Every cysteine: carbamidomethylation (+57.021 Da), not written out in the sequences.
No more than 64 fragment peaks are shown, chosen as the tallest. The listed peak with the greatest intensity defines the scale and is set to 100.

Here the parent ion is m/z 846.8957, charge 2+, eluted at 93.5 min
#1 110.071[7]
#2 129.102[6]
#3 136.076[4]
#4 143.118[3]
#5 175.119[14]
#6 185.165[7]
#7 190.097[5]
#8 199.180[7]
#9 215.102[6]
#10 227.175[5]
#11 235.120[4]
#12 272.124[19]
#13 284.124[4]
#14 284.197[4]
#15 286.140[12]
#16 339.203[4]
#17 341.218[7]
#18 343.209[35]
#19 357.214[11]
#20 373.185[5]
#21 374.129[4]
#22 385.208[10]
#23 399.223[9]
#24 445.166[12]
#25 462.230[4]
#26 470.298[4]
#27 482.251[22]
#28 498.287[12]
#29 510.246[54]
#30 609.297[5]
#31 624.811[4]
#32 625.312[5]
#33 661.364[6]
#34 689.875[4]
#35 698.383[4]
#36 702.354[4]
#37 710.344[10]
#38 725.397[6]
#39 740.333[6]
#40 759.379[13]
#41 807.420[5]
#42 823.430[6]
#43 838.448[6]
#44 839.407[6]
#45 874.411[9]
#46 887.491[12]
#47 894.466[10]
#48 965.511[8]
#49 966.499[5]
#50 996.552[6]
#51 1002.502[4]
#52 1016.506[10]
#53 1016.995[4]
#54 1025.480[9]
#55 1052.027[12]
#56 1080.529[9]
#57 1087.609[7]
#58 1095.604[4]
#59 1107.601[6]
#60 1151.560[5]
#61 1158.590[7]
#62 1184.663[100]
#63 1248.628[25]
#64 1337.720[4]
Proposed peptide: ASGNDPADAALTFATDR 0.99
Modifications: none; Calculated monoisotopic mass: 1691.7751 Da; Explained intensity: 19%; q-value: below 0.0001; Order taken from the database: A1-D5, A14-D16
Ion assignments: [(175.119, "y1"), (373.185, "y3-H2O"), (445.166, "b5"), (462.230, "y4"), (609.297, "y5"), (624.811, "y12 2+"), (625.312, "y12 2+ M+1"), (710.344, "y6"), (823.430, "y7"), (894.466, "y8"), (965.511, "y9"), (1080.529, "y10"), (1151.560, "y11"), (1248.628, "y12")]

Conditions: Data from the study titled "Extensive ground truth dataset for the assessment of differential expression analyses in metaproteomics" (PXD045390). Digestion enzyme: trypsin. The peptide ions were fragmented by HCD; the mass spectrometer was Orbitrap Exploris 480.